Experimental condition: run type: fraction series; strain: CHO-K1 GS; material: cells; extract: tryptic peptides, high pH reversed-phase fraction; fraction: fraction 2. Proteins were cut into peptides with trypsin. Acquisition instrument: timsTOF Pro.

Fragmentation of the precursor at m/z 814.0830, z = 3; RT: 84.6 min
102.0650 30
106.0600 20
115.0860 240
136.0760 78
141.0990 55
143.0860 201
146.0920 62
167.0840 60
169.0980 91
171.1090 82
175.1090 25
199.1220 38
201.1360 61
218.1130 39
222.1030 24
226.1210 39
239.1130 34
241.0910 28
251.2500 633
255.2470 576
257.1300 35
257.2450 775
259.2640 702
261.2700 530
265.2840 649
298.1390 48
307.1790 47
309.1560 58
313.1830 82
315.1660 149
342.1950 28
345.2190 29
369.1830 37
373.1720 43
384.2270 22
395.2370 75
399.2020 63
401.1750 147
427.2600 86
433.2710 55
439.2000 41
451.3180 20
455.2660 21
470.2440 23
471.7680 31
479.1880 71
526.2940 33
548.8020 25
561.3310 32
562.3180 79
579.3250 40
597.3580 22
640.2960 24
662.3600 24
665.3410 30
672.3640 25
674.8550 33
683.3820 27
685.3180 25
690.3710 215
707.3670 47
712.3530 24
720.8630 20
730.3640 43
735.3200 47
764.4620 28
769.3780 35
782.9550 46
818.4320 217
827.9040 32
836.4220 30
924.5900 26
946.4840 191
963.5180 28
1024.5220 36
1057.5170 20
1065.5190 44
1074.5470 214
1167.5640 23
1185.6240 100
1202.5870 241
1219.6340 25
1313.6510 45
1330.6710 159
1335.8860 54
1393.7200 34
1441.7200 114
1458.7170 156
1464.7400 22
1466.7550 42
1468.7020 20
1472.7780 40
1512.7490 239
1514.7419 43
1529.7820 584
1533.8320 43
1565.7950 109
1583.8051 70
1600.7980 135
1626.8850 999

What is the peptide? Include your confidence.
1) (tmtpro)-QEQQQQQQQAAAVAAAAAPQA (prob. 0.99)

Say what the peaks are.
{"y2": 218.11, "y3-NH3": 298.14, "y3": 315.17, "b1": 433.27, "b2": 562.32, "b3-H2O": 672.36, "b3": 690.37, "b4": 818.43, "b5": 946.48, "b6-NH3": 1057.52, "b6": 1074.55, "b8-NH3": 1313.65, "b8": 1330.67, "b9": 1458.72, "b10-NH3": 1512.75, "b11": 1600.80}

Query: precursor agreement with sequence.
Taking 814.0882 as the calculated m/z, the error equals -6.4 ppm.

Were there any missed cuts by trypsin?
None present.

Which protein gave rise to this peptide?
LOW QUALITY PROTEIN: bromodomain-containing protein 4 isoform X2 (Brd4, A0A9J7G3N3), residues 1334 to 1354 (not unique: other genes encoding it, 2).

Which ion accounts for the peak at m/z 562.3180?
The peak at m/z 562.3180 is assigned to b2, which represents the first 2 residues (QE), charge 1+.